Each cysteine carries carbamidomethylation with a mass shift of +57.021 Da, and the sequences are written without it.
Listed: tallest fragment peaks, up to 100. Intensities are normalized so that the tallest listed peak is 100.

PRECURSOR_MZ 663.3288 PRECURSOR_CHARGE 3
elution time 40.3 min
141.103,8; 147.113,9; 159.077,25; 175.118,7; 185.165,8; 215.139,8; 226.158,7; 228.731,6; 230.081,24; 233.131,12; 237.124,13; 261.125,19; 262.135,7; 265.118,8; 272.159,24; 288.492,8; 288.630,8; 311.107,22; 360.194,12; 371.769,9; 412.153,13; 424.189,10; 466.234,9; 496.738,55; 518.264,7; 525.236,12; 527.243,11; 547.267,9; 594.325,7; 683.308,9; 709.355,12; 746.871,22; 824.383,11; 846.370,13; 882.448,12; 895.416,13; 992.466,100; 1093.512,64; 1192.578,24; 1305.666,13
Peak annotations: 147.11 y1 +K, 262.14 y2 +D, 466.23 y4 +GF, 594.33 y5 +K, 709.36 y6 +D, 824.38 y7 +D, 895.42 y8 +A, 992.47 y9 +P, 496.74 y9²⁺, 1093.51 y10 +T, 547.27 y10²⁺, 1192.58 y11 +V, 1305.67 y12 +L, 159.08 b2 +TG, 272.16 b3 +I, 683.31 b6 +TYM[+15.9949], 518.26 b5-H2O, 215.14 internal IT, 233.13 internal M[+15.9949]L-CO, 237.12 internal TY-CO, 261.13 internal M[+15.9949]L, 265.12 internal TY, 311.11 internal YM[+15.9949], 360.19 internal M[+15.9949]LV, 412.15 internal TYM[+15.9949], 424.19 internal YM[+15.9949]L, 525.24 internal ITYM[+15.9949], 527.24 internal PADDK
Proposed peptides: {"TGITYM[+15.9949]LVTPADDKGFDK": "99%"}
Theoretical neutral mass: 1986.9608 Da | Precursor mass error: +1.9 ppm | Explained intensity: 80% | Cleavages seen: 13 of 17 | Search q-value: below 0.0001 | Organism: Caulobacter vibrioides | Neutral mass: 1986.965 Da

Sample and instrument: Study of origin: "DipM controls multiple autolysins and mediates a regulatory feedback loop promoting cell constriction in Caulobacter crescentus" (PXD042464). The specimen is from Caulobacter vibrioides. The proteins were cleaved with trypsin. MS/MS on Q Exactive Plus, fragmentation by HCD.